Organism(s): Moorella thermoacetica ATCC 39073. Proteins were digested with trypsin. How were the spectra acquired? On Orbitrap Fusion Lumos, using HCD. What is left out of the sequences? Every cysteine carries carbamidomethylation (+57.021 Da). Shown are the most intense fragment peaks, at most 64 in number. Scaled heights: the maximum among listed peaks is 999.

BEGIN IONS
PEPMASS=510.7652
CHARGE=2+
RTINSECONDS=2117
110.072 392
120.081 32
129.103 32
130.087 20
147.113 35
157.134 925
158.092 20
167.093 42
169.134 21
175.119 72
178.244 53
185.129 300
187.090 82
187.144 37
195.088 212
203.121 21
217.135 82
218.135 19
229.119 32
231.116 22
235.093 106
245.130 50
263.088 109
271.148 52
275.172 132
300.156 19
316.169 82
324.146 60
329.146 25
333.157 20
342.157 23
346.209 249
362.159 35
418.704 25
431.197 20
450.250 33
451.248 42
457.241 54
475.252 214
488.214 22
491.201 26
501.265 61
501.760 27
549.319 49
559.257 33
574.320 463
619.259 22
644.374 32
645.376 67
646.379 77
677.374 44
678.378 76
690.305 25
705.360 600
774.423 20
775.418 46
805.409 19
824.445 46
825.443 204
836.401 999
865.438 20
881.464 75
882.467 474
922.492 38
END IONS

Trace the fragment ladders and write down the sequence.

A precursor at m/z 510.7652 with charge 2+ means a neutral mass of 1019.516 Da.

y series | from C-terminus | start H2O + H+ (19.018):
y1 147.113: +128.095 = K
y(n) 275.172: +128.059 = a gap (could be Q, or A + G, in either order)
y(n) 346.209: +71.037 = A
y(n) 475.252: +129.043 = E
y(n) 574.320: +99.068 = V
y(n) 705.360: +131.040 = M
y(n) 836.401: +131.041 = M
Going from the last y ion to the whole peptide (MH+): 184.12 = a gap (could be A + L/I, in either order)

Reading from the N-terminal end, the b series starts at a proton (1.007):
b2 185.129: +184.122 = a gap (could be A + L/I, in either order)
b3 316.169: +131.040 = M

So far the sequence reads <184.122>MMVEA<128.059>K, with masses in place of the unread parts.

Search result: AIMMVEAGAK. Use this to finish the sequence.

184.122 Da is AI, whose residues add up to 184.121.
128.059 Da is GA, whose residues add up to 128.059.
Peptide mass: 1019.514 Da (calculated).

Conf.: 99%
What each peak is: y(1)-H2O at 129.103, y(1)-NH3 at 130.087, y(1) at 147.113, a(2) at 157.134, b(2) at 185.129, int. MV-CO at 203.121, int. IM-CO at 217.135, int. VE at 229.119, int. MV at 231.116, int. MM-CO at 235.093, int. IM at 245.130, int. MM at 263.088, y(3) at 275.172, int. VEA at 300.156, b(3) at 316.169, int. EAGA at 329.146, y(4) at 346.209, int. MMV at 362.159, y(8)(2+) at 418.704, int. MVEA at 431.197, y(5)-H2O at 457.241, y(5) at 475.252, int. MMVE at 491.201, precursor-H2O(2+) at 501.760, y(6) at 574.320, y(7) at 705.360, y(8) at 836.401